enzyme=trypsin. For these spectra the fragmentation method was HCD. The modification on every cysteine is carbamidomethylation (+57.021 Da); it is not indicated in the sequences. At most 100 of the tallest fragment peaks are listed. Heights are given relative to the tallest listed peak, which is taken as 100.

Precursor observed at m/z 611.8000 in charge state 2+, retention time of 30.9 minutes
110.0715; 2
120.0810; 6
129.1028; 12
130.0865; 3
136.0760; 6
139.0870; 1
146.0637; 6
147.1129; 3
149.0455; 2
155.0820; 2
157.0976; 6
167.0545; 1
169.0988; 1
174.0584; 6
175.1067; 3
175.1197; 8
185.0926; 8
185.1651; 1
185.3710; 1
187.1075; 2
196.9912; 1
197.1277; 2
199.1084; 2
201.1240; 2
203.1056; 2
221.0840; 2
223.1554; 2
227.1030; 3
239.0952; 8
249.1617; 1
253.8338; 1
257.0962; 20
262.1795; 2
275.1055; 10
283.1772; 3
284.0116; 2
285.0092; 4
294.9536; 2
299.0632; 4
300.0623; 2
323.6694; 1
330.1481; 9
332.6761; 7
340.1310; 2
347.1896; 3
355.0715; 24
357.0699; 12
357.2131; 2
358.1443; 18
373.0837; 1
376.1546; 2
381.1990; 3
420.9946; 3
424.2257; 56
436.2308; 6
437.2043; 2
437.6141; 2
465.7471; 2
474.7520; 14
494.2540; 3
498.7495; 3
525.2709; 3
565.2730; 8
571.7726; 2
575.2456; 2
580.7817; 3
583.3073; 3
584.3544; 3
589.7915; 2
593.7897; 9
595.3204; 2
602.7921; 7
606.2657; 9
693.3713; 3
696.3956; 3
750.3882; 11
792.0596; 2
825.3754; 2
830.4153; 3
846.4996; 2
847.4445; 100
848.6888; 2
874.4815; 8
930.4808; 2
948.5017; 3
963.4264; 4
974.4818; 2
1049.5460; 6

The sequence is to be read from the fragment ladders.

The neutral mass of the precursor (m/z 611.8000, 2+) is 1221.585 Da.

y ions: C-terminus first, starting mass water plus a proton (19.018):
y1 175.1197: +156.1019 = R
y3 436.2308: +261.1111 = possibly F + N
y4 565.2730: +129.0422 = E
y5 693.3713: +128.0983 = K
y6 750.3882: +57.0169 = G
y7 847.4445: +97.0563 = P
y8 948.5017: +101.0572 = T
y9 1049.5460: +101.0443 = T
Remainder from the last y ion to MH+: 173.05 = M with the terminal +42.01

The b ions, taken from the N-terminus, build up from a proton (1.007):
b1 174.0584: +173.0511 = M with the terminal +42.01
b2 275.1055: +101.0471 = T
b3 376.1546: +101.0491 = T

Partial sequence: [Acetyl]-MTTPGKE(261.1111 Da)R.

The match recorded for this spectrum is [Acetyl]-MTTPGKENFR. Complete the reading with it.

The gap of 261.1111 is NF, calculated 261.111.
Peptide mass: 1221.581 Da (calculated).

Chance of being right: 99%
Labelled peaks: 120.08 -> imm. F, 146.06 -> a1, 155.08 -> int PG, 174.06 -> b1, 175.12 -> y1, 199.11 -> int TP, 257.10 -> b2-H2O, 275.11 -> b2, 283.18 -> int PGK, 347.19 -> y5²⁺, 358.14 -> b3-H2O, 376.15 -> b3, 424.23 -> y7²⁺, 436.23 -> y3, 465.75 -> y8-H2O²⁺, 474.75 -> y8²⁺, 525.27 -> y9²⁺, 565.27 -> y4, 602.79 -> precursor-H2O²⁺, 693.37 -> y5, 750.39 -> y6, 830.42 -> y7-NH3, 847.44 -> y7, 930.48 -> y8-H2O, 948.50 -> y8, 1049.55 -> y9